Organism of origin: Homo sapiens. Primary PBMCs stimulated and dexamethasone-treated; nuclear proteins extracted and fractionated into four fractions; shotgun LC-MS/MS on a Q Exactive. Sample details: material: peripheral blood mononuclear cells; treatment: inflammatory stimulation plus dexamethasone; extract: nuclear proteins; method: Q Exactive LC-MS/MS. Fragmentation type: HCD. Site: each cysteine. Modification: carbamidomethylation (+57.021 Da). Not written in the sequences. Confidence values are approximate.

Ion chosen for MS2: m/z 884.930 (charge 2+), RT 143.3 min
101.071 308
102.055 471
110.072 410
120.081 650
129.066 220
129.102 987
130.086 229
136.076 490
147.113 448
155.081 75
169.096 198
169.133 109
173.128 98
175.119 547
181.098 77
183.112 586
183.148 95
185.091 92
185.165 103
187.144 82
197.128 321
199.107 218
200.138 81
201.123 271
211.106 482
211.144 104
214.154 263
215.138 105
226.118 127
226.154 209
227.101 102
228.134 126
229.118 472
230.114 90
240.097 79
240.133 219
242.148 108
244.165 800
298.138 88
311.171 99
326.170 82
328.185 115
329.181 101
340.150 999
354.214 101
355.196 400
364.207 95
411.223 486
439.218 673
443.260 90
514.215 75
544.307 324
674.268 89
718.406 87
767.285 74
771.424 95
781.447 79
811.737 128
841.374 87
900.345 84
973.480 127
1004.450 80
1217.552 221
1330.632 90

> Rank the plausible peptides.
[-17.0265]-QVEVLDESDNITAQPK (prob. 99%)

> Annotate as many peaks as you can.
101.07 [immonium Q]; 102.06 [immonium E]; 129.10 [y1-H2O]; 130.09 [y1-NH3]; 147.11 [y1]; 183.11 [a2]; 211.11 [b2]; 226.15 [y2-H2O]; 244.17 [y2]; 311.17 [internal NIT-H2O]; 328.19 [internal VEV]; 329.18 [internal NIT]; 340.15 [b3]; 354.21 [y3-H2O]; 355.20 [y3-NH3]; 411.22 [a4]; 439.22 [b4]; 443.26 [y4]; 544.31 [y5]; 771.42 [y7]; 973.48 [y9]; 1217.55 [y11]; 1330.63 [y12]

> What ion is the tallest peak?
That's b3 at m/z 340.150, in other words the first 3 residues (QVE), charge 1+.

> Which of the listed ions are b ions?
b2, b3 and b4.

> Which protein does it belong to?
Structural maintenance of chromosomes flexible hinge domain-containing protein 1 (SMCHD1, A6NHR9), residues 950 to 965.